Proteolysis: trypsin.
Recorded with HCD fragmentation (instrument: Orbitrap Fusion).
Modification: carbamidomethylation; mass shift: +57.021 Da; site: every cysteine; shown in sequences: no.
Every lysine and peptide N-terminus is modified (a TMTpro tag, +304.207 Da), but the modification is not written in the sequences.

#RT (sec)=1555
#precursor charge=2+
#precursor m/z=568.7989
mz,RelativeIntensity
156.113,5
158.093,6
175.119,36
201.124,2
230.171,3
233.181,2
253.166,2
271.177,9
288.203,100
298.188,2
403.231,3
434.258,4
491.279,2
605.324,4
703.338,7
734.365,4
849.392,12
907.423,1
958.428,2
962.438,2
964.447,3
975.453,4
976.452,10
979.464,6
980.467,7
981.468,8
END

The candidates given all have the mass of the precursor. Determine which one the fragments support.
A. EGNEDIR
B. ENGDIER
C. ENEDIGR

Answer: A
Matched b and y ions per candidate: 9 for A, 4 for B and 3 for C.

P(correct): 0.99
Assignments: 175.119: y(1), 288.203: y(2), 403.231: y(3), 703.338: y(6), 434.258: b(1), 491.279: b(2), 605.324: b(3), 734.365: b(4), 849.392: b(5), 158.093: y(1)-17, 271.177: y(2)-17